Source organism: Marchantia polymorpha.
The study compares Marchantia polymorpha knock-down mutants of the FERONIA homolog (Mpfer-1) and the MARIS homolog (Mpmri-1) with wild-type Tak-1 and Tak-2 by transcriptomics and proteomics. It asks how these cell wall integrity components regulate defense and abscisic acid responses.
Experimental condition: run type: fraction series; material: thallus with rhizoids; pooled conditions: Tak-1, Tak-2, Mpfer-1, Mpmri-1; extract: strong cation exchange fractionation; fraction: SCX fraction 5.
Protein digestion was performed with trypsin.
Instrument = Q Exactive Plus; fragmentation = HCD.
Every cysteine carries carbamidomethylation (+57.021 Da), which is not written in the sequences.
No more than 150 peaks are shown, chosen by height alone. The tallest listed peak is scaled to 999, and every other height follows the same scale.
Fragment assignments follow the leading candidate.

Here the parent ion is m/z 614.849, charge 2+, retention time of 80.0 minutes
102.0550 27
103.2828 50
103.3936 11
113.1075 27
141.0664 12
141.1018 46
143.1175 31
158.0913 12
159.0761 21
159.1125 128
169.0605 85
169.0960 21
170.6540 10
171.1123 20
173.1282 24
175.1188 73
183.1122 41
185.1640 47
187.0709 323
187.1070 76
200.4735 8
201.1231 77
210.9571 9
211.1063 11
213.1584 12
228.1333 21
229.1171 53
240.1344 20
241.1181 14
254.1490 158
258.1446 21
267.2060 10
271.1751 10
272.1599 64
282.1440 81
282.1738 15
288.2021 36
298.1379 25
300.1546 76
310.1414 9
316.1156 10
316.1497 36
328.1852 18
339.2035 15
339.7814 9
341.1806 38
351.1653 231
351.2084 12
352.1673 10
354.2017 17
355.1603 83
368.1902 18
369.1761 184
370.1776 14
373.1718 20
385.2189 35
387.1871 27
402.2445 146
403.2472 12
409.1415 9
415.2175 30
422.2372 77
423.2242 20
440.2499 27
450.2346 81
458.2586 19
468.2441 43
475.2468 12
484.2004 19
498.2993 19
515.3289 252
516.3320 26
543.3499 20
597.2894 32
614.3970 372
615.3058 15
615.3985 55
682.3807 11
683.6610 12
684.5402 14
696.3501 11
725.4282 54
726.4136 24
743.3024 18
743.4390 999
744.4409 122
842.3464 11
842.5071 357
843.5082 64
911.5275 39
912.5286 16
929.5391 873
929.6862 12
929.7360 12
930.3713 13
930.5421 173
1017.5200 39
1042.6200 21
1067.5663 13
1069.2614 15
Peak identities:
102.0550  a1
143.1175  internal GI-CO
158.0913  y1-NH3
159.0761  a2
159.1125  internal SV-CO
169.0605  b2-H2O
169.0960  internal SV-H2O
171.1123  internal GI
173.1282  internal IS-CO
175.1188  y1
183.1122  internal IS-H2O
185.1640  internal VI-CO
187.0709  b2
187.1070  internal SV
201.1231  internal IS
211.1063  internal VE-H2O
213.1584  internal VI
228.1333  internal IN
229.1171  internal VE
240.1344  internal GIS-H2O
258.1446  internal GIS
271.1751  y2-NH3
272.1599  a3
282.1440  b3-H2O
288.2021  y2
298.1379  internal SVE-H2O
300.1546  b3
316.1497  internal SVE
328.1852  internal VEV
369.1761  b4-H2O
370.1776  b4-H2O+i
385.2189  y3-NH3
387.1871  b4
402.2445  y3
403.2472  y3+i
415.2175  internal SVEV
468.2441  b5-H2O
498.2993  y4-NH3
515.3289  y4
516.3320  y4+i
597.2894  b6-H2O
696.3501  b7-H2O
725.4282  y6-H2O
726.4136  y6-NH3
743.4390  y6
744.4409  y6+i
842.5071  y7
843.5082  y7+i
911.5275  y8-H2O
912.5286  y8-H2O+i
929.5391  y8
1042.6200  y9
Possible identities: {"EGISVEVINLR": "high"}
Backbone bonds with an ion: 8 of 10
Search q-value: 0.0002
Observed mass: 1227.683 Da
Residues whose order the peaks leave open: E1-G2, E6-V7